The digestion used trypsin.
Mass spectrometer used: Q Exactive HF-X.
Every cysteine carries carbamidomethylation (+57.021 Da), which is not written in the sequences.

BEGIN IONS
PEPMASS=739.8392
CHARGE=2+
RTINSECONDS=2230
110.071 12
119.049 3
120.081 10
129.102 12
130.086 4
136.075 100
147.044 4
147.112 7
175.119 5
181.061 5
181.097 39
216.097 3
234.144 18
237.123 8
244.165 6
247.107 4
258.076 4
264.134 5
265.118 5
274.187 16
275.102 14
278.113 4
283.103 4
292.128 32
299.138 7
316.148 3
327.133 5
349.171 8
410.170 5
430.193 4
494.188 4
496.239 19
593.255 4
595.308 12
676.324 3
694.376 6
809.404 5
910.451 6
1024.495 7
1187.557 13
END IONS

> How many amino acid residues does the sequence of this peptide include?
12 residues.

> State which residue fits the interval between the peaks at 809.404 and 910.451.
The residue mass of threonine (T) is 101.048, which matches the gap of 101.047.

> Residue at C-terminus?
That is lysine (K).

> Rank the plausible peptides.
YQYNTDVVFDSK 99%

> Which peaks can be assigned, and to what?
120.081 imm F, 129.102 y1-H2O, 130.086 y1-NH3, 136.075 imm Y, 147.112 y1, 216.097 NT internal, 234.144 y2, 264.134 a2, 275.102 b2-NH3, 278.113 YN internal, 292.128 b2, 316.148 TDV internal, 349.171 y3, 430.193 NTDV internal, 494.188 YNTD internal, 496.239 y4, 595.308 y5, 694.376 y6, 809.404 y7, 910.451 y8, 1024.495 y9, 1187.557 y10

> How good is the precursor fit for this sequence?
Computed m/z 739.8435, giving -5.9 ppm error.

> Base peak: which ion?
The peak at m/z 136.075 comes from imm Y, that is, the immonium ion of tyrosine.

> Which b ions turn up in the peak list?
b2.

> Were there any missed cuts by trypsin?
None.